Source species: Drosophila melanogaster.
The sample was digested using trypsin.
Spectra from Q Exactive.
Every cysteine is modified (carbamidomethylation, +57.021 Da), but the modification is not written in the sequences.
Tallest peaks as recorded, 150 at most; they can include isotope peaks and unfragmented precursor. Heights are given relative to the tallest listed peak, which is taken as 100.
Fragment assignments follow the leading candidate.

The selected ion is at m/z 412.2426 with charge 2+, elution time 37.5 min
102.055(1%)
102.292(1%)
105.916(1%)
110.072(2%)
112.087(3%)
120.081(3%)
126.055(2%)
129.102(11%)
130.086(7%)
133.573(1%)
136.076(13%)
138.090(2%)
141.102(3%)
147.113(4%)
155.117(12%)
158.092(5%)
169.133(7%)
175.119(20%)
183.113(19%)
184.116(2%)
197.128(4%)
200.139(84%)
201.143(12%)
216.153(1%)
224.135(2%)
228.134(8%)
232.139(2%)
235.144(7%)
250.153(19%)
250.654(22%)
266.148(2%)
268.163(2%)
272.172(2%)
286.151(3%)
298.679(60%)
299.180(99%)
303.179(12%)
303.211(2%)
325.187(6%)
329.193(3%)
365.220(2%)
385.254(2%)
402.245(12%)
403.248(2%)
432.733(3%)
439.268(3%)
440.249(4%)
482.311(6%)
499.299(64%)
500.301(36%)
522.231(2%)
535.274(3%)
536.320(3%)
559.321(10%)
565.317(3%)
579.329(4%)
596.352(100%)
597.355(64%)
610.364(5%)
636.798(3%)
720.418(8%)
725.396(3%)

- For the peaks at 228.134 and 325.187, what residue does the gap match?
  The distance between the peaks is 97.053, which fits the residue mass of proline (P), 97.053.

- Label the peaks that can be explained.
  y1 +R = 175.119, y2 +G = 232.139, y3 +A = 303.179, y4 +V = 402.245, y5 +P = 499.299, y5²⁺ = 250.153, y6 +P = 596.352, y6²⁺ = 298.679, b2 +NL = 228.134, b3 +P = 325.187, y1-NH3 = 158.092, y3-NH3 = 286.151, y6-NH3 = 579.329, a2 = 200.139, internal-PV-CO = 169.133, internal-PV = 197.128, internal-PVA = 268.163, internal-PPVA = 365.220, imm(R-NH3) = 112.087, a2 iso1 = 201.143, y4 iso1 = 403.248, y5 iso1 = 500.301, y6 iso1 = 597.355

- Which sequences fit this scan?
  NLPPVAGR [0.99]
Looks chimeric with: VDGAPLPR (2+, m/z 412.73): y2 = 272.172, y3 = 385.254, y4 = 482.311, y6 = 610.364, y7 = 725.396